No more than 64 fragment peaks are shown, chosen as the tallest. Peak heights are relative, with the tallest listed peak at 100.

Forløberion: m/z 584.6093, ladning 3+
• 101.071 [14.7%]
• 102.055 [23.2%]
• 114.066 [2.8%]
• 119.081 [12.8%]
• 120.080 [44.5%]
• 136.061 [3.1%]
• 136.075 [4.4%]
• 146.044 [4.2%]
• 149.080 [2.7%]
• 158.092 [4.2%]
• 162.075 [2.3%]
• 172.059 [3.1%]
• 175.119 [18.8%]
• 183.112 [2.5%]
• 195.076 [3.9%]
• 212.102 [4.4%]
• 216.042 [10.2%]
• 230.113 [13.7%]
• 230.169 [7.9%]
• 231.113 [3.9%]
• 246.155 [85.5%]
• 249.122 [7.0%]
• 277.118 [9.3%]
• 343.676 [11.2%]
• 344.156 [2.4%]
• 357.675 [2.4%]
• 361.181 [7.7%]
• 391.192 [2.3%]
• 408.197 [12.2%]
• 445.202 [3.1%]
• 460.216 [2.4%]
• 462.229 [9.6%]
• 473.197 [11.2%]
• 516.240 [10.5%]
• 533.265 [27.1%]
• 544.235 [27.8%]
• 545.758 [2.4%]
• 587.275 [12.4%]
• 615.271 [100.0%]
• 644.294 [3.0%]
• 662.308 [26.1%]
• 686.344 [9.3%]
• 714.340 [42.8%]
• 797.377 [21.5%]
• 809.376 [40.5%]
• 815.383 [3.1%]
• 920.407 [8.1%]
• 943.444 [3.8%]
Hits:
1) (+229.16)-Y(+79.97)AAVTQFEATDAR (confidence 99%)
Elemental formula: C71[13C]4H116N18[15N]O27P
Theoretical neutral mass: 1750.8130 Da
Error: -4.0 ppm
Intensity explained: 90%
Cleavages seen: 12 of 12
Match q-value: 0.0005
Protein match: Puromycin-sensitive aminopeptidase (Npepps, Q11011)
Organism: Mus musculus
Precursor neutral mass: 1750.806 Da
Stretches of unproven order: none
Marked peaks:
• 101.071 [14.7%] (Imm-Q)
• 102.055 [23.2%] (Imm-E)
• 114.066 [2.8%] (none)
• 119.081 [12.8%] (none)
• 120.080 [44.5%] (Imm-F)
• 136.061 [3.1%] (none)
• 136.075 [4.4%] (Imm-Y)
• 146.044 [4.2%] (none)
• 149.080 [2.7%] (none)
• 158.092 [4.2%] (y1-17)
• 162.075 [2.3%] (none)
• 172.059 [3.1%] (none)
• 175.119 [18.8%] (y1)
• 183.112 [2.5%] (none)
• 195.076 [3.9%] (none)
• 212.102 [4.4%] (internal TQ-18)
• 216.042 [10.2%] (Imm-Y(ph))
• 230.113 [13.7%] (internal TQ)
• 230.169 [7.9%] (cleaved tag)
• 231.113 [3.9%] (none)
• 246.155 [85.5%] (y2)
• 249.122 [7.0%] (internal FE-28)
• 277.118 [9.3%] (internal FE)
• 343.676 [11.2%] (none)
• 344.156 [2.4%] (y3-17)
• 357.675 [2.4%] (none)
• 361.181 [7.7%] (y3)
• 391.192 [2.3%] (none)
• 408.197 [12.2%] (none)
• 445.202 [3.1%] (a1)
• 460.216 [2.4%] (y8-18^2)
• 462.229 [9.6%] (y4)
• 473.197 [11.2%] (b1)
• 516.240 [10.5%] (a2)
• 533.265 [27.1%] (y5)
• 544.235 [27.8%] (b2)
• 545.758 [2.4%] (none)
• 587.275 [12.4%] (a3)
• 615.271 [100.0%] (b3)
• 644.294 [3.0%] (y6-18)
• 662.308 [26.1%] (y6)
• 686.344 [9.3%] (a4)
• 714.340 [42.8%] (b4)
• 797.377 [21.5%] (b5-18)
• 809.376 [40.5%] (y7)
• 815.383 [3.1%] (b5)
• 920.407 [8.1%] (y8-17)
• 943.444 [3.8%] (b6)

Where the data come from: The sample is from Mus musculus. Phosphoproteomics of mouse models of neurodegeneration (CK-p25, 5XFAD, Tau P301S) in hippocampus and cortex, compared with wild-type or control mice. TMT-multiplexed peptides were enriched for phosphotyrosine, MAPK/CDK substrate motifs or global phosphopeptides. Conditions of this sample: method: TMT labelled, phosphopeptide enrichment, LC-MS/MS; extract: phosphotyrosine enrichment. Enzymatic digestion was performed using trypsin. Tandem mass spectra were obtained by HCD.